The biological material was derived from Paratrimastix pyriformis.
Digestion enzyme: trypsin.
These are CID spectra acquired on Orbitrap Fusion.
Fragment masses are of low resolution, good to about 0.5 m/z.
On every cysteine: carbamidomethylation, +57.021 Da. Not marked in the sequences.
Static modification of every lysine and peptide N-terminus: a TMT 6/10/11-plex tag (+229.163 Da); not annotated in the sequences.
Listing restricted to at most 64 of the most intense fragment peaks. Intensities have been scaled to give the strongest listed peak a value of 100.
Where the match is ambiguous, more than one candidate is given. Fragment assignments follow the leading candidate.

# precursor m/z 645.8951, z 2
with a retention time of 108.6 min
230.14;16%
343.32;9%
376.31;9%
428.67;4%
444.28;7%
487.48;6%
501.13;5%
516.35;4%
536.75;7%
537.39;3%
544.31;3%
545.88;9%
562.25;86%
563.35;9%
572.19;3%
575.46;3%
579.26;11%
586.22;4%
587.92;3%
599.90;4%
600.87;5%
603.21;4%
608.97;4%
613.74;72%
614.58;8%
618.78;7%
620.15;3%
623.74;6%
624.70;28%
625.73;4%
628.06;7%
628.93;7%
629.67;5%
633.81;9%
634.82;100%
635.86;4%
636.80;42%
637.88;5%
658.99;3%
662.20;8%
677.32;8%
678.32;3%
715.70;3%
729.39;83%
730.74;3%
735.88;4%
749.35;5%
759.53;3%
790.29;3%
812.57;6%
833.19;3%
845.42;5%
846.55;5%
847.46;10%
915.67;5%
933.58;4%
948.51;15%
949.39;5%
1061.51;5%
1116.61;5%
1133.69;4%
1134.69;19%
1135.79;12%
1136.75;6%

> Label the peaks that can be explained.
376.31: y1 +K | 562.25: y2 +W | 677.32: y3 +D | 847.46: y5 +GL | 948.51: y6 +T | 343.32: b1 +L | 444.28: b2 +T | 729.39: b5 +GLD | 544.31: y2-H2O | 636.80: precursor-H2O^2 | 563.35: y2+i | 678.32: y3+i | 949.39: y6+i

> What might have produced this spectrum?
LTGLDWK
Confidence in the match: secure, 99%

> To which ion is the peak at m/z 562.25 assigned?
Ion y2 is the peak at m/z 562.25: the last 2 residues (WK), charge 1+.

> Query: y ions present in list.
y1, y2, y3, y5 and y6.

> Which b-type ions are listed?
b1, b2 and b5.

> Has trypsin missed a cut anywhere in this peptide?
No site was missed.